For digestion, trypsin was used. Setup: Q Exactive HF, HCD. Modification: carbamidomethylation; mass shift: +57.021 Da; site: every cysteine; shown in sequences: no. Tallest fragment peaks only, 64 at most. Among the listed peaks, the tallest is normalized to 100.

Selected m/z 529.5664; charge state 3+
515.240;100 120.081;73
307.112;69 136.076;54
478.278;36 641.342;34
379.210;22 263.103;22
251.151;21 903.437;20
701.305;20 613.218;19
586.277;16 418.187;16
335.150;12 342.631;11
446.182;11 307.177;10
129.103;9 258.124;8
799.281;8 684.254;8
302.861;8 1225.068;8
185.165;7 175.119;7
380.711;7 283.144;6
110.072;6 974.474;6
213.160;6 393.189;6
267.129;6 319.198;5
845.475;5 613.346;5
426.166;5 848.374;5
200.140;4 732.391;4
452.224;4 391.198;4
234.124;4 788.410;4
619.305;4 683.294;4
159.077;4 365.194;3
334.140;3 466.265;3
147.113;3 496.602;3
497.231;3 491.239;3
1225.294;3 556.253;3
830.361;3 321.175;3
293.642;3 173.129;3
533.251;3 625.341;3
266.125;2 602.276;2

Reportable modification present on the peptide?
Yes, it is modified: phosphorylation on T10.

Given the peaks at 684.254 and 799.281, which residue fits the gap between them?
They sit 115.027 apart, and that matches aspartate (D) (residue mass 115.027).

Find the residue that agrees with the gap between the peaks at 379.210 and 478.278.
Delta = 99.068; match: valine (V) (residue mass 99.068).

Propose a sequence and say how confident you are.
LHQVYFDAPT[Phospho]CR
Probability correct: 0.99

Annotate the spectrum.
| m/z | ion |
|---|---|
| 110.072 | Imm-H |
| 120.081 | Imm-F |
| 136.076 | Imm-Y |
| 175.119 | y1 |
| 251.151 | b2 |
| 258.124 | y4-H3PO4++ |
| 263.103 | internal FD |
| 266.125 | internal HQ |
| 293.642 | y5-H3PO4++ |
| 307.112 | y4++ |
| 321.175 | b5++ |
| 334.140 | internal FDA |
| 335.150 | y2 |
| 342.631 | y5++ |
| 365.194 | internal HQV |
| 379.210 | b3 |
| 391.198 | internal QVY |
| 418.187 | y3-H3PO4 |
| 426.166 | internal YFD |
| 446.182 | y10+++ |
| 452.224 | b7++ |
| 478.278 | b4 |
| 515.240 | y4-H3PO4 |
| 586.277 | y5-H3PO4 |
| 613.218 | y4 |
| 613.346 | a5 |
| 641.342 | b5 |
| 684.254 | y5 |
| 701.305 | y6-H3PO4 |
| 788.410 | b6 |
| 799.281 | y6 |
| 848.374 | y7-H3PO4 |
| 903.437 | b7 |
| 974.474 | b8 |